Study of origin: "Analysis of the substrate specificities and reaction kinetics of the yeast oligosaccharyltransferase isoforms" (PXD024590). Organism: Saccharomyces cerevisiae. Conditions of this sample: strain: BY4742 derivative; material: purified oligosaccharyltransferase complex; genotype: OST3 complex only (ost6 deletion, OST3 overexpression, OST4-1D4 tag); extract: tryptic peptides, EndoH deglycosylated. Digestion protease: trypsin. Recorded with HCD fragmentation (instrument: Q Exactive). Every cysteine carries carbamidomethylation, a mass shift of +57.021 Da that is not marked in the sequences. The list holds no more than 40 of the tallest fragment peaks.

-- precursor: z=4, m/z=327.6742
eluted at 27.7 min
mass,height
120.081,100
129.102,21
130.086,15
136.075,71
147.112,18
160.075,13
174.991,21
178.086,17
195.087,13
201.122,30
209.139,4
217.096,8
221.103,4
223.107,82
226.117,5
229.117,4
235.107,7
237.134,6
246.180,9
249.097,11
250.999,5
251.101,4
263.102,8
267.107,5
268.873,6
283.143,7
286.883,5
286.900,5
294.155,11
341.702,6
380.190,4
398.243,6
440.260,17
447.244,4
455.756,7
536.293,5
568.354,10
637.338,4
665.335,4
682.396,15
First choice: SYFDLNKGHVK
ID confidence: confident, 99%
Molecular formula: C60H90N16O17 | Share of listed intensity explained: 78% | Backbone bonds with an ion: 8 of 10 | Taxon: Saccharomyces cerevisiae | Measured neutral mass: 1306.668 Da
Labelled peaks:
| m/z | ion |
|---|---|
| 120.08 | immonium F |
| 129.10 | y1-18 |
| 130.09 | y1-17 |
| 136.08 | immonium Y |
| 147.11 | y1 |
| 195.09 | GH internal |
| 201.12 | DL-28 internal |
| 209.14 | HV-28 internal |
| 223.11 | a2 |
| 229.12 | DL internal |
| 235.11 | FD-28 internal |
| 237.13 | HV internal |
| 246.18 | y2 |
| 251.10 | b2 |
| 263.10 | FD internal |
| 294.16 | GHV internal |
| 341.70 | y6^2 |
| 398.24 | y7^2 |
| 440.26 | y4 |
| 447.24 | y8-17^2 |
| 455.76 | y8^2 |
| 568.35 | y5 |
| 682.40 | y6 |